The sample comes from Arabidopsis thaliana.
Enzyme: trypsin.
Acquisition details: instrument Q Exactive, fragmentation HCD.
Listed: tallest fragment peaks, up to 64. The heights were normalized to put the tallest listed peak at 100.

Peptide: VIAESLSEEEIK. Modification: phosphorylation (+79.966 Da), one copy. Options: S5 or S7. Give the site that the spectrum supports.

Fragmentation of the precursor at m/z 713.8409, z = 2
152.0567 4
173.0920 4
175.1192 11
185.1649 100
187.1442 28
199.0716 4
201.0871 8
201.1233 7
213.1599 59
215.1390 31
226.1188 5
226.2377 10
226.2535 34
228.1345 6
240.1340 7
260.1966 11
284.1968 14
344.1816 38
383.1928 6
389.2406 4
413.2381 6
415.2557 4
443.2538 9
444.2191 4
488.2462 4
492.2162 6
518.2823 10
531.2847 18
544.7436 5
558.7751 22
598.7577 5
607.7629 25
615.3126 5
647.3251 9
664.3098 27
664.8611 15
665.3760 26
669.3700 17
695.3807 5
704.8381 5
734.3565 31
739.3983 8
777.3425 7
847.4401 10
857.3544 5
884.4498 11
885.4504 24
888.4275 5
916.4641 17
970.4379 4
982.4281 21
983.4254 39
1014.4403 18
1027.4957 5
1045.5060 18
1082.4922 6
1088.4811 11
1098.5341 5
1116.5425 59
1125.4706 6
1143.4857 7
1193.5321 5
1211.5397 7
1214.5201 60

y6 at 734.3565 and y7 at 847.4401 will fit S5 but will not fit S7. S5 is the site: VIAES[Phospho]LSEEEIK.

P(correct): 99%
Peak annotations: 260.1966 y2 +IK | 389.2406 y3 +E | 518.2823 y4 +E | 647.3251 y5 +E | 734.3565 y6 +S | 847.4401 y7 +L | 1014.4403 y8 +S[Phospho] | 1143.4857 y9 +E | 1214.5201 y10 +A | 607.7629 y10^2 | 664.3098 y11^2 +I | 213.1599 b2 +VI | 284.1968 b3 +A | 413.2381 b4 +E | 916.4641 y8-98 | 1045.5060 y9-98 | 1125.4706 y9-18 | 1116.5425 y10-98 | 558.7751 y10-98^2 | 598.7577 y10-18^2 | 615.3126 y11-98^2 | 185.1649 a2 | 704.8381 precursor-18^2 | 173.0920 internal AE-28 | 201.0871 internal AE | 201.1233 internal LS